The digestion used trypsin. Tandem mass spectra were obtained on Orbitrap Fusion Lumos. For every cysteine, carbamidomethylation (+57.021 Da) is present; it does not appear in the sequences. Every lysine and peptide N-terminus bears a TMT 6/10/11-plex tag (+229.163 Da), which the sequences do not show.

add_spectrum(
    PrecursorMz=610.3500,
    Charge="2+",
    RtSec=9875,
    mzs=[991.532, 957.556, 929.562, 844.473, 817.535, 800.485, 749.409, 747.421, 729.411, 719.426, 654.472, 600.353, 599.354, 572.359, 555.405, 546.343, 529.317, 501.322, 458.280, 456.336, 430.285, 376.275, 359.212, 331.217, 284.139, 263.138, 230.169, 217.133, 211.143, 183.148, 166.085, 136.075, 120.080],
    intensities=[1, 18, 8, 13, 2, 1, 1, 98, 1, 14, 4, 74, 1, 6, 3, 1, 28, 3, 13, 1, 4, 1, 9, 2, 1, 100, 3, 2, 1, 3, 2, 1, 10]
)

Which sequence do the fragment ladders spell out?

Charge 2+ and m/z 610.3500 put the neutral mass of the precursor at 1218.685 Da.

Beginning at a proton (1.007), read the b ions from the N-terminus:
b1 359.212: +358.205 = E with the terminal +229.16
b2 458.280: +99.068 = V
b3 529.317: +71.037 = A
b4 600.353: +71.036 = A
b5 747.421: +147.068 = F
b6 844.473: +97.052 = P
b7 957.556: +113.083 = L/I
Whole peptide (MH+, less water) minus the last b ion: 244.13 = a gap that could be F + P, or L/I + M

So far the sequence reads EVAAFPL<244.13>, with masses in place of the unread parts. L stands for leucine or isoleucine, which have the same mass.

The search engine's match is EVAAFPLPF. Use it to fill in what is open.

244.13 Da is PF, whose residues add up to 244.121.
Total: 1218.685 Da calculated, 1218.685 Da from the precursor.

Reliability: 0.99
Assigned peaks: 120.08 immonium F, 166.09 y1, 183.15 internal-PL-CO, 211.14 internal-PL, 230.17 intact tag, 263.14 y2, 331.22 a1, 359.21 b1, 430.29 a2, 458.28 b2, 501.32 a3, 529.32 b3, 572.36 a4, 600.35 b4, 719.43 a5, 729.41 b5-H2O, 747.42 b5, 844.47 b6, 929.56 a7, 957.56 b7